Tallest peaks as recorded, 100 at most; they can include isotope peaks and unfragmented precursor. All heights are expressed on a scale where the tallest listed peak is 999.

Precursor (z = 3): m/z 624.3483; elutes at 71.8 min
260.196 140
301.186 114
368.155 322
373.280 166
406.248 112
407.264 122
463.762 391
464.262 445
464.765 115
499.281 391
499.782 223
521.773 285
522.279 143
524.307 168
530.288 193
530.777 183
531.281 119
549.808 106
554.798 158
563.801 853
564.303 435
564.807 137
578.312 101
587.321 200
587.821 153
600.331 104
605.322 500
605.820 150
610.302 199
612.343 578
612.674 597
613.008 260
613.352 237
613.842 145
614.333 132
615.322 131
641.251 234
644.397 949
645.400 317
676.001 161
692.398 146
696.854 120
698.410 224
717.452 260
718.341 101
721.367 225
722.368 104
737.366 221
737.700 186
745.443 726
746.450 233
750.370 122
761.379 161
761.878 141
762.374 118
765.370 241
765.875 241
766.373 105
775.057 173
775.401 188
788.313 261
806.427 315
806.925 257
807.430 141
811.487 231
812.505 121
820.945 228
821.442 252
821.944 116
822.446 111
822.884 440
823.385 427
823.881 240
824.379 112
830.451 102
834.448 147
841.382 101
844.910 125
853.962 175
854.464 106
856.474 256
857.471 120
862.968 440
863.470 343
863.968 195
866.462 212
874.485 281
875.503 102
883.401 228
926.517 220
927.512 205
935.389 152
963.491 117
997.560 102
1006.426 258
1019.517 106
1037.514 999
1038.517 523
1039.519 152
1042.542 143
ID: VIKEDILDAETGDVILK - 99%
Modifications: none
Molecular formula: C83H143N19O29
Theoretical neutral mass: 1870.0299 Da
Mass error: -3.7 ppm
Intensity explained: 52%
Backbone bonds with an ion: 9 of 16
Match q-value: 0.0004
Peak assignments: 260.196 (y2); 373.280 (y3); 406.248 (b7++); 463.762 (b8++); 464.262 (y9-H2O++); 464.765 (y9-H2O++ M+1); 499.281 (b9++); 499.782 (b9++ M+1); 521.773 (y10-H2O++); 522.279 (y10-H2O++ M+1); 530.777 (y10++); 531.281 (y10++ M+1); 554.798 (b10-H2O++); 563.801 (b10++); 564.303 (b10++ M+1); 564.807 (b10++ M+2); 578.312 (y11-H2O++); 587.321 (y11++); 587.821 (y11++ M+1); 605.322 (b11-H2O++); 605.820 (b11-H2O++ M+1); 614.333 (b11++); 644.397 (y6); 645.400 (y6 M+1); 698.410 (b6); 745.443 (y7); 746.450 (y7 M+1); 806.427 (b15++); 806.925 (b15++ M+1); 807.430 (b15++ M+2); 811.487 (b7); 820.945 (y15-H2O++); 821.442 (y15-H2O++ M+1); 821.944 (y15-H2O++ M+2); 822.446 (y15-H2O++ M+3); 853.962 (b16-H2O++); 854.464 (b16-H2O++ M+1); 856.474 (y8-H2O); 857.471 (y8-H2O M+1); 862.968 (b16++); 863.470 (b16++ M+1); 863.968 (b16++ M+2); 874.485 (y8); 926.517 (b8); 927.512 (b8 M+1); 997.560 (b9); 1042.542 (y10-H2O)

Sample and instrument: Digestion was done with trypsin. The spectra come from LTQ Orbitrap Velos, and fragmentation was by CID.